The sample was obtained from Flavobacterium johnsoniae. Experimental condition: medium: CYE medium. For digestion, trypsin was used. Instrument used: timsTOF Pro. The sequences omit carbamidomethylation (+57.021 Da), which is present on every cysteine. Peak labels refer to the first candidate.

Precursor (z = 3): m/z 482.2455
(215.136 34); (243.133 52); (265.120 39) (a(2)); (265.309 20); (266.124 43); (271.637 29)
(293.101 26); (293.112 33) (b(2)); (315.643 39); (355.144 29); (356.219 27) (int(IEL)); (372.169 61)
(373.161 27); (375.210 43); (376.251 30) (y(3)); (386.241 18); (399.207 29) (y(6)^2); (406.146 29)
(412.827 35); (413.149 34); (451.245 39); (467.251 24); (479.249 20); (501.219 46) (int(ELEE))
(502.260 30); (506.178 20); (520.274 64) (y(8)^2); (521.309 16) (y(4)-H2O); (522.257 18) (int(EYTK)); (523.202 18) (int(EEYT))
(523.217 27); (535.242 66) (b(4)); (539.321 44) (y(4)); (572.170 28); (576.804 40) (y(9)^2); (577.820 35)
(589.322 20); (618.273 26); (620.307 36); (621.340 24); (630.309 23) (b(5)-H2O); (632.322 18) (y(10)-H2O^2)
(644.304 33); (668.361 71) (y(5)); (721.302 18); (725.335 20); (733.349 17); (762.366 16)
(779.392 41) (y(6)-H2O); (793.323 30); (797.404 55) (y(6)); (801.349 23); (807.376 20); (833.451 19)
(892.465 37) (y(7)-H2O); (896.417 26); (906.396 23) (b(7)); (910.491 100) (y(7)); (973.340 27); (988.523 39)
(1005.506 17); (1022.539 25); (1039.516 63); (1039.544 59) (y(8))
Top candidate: YEIELEEYTKK
Estimated probability: 0.99
Modified residues: none | Formula: C66H101N13O23 | Precursor mass error: +0.9 ppm | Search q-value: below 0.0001 | Measured neutral mass: 1443.715 Da | Order not shown by the fragments: Y1-E2, T9-K11